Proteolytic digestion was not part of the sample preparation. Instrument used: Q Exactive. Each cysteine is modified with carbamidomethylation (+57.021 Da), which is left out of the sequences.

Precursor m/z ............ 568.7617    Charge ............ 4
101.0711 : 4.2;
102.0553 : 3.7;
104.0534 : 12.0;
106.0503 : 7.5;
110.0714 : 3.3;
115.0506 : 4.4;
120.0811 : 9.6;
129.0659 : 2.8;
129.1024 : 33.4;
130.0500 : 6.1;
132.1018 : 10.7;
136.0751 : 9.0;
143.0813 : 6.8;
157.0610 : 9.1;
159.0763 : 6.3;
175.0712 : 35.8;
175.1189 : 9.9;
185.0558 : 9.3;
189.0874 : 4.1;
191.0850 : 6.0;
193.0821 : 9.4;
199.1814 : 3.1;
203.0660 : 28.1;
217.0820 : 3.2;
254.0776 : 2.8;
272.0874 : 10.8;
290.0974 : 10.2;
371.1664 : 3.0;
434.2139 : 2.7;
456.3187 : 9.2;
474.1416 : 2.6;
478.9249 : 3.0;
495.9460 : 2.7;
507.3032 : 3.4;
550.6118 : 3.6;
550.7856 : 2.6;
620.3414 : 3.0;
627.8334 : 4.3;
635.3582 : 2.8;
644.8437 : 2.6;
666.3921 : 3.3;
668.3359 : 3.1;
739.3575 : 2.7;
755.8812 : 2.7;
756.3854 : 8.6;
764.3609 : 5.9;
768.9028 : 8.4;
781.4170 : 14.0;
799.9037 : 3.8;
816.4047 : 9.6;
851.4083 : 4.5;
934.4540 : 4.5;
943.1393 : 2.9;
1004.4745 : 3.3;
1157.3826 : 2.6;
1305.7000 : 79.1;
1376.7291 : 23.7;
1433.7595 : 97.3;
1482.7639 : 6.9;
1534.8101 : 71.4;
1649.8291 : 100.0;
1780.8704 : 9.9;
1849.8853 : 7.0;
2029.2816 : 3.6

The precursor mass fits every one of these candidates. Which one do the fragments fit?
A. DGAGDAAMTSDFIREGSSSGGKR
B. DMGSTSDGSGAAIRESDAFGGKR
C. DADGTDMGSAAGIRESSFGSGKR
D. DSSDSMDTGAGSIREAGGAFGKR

The answer is DSSDSMDTGAGSIREAGGAFGKR, option D.

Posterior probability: 99%
Fragment matches: 101.0711 (internal-GA-CO), 102.0553 (imm(E)), 104.0534 (imm(M)), 115.0506 (internal-GG), 120.0811 (imm(F)), 129.0659 (internal-GA), 159.0763 (internal-TG), 175.0712 (a2+), 175.1189 (y1+), 185.0558 (b2-H2O+), 189.0874 (internal-DT-CO), 203.0660 (b2+), 217.0820 (internal-DT), 272.0874 (b3-H2O+), 290.0974 (b3+), 474.1416 (b5-H2O+), 507.3032 (y4+), 550.6118 (y17+++), 635.3582 (y6+), 644.8437 (y13-NH3++), 816.4047 (y17-H2O++), 934.4540 (y19++), 1305.7000 (y13+), 1376.7291 (y14+), 1433.7595 (y15+), 1534.8101 (y16+), 1649.8291 (y17+), 1780.8704 (y18+), 1849.8853 (y19-H2O+)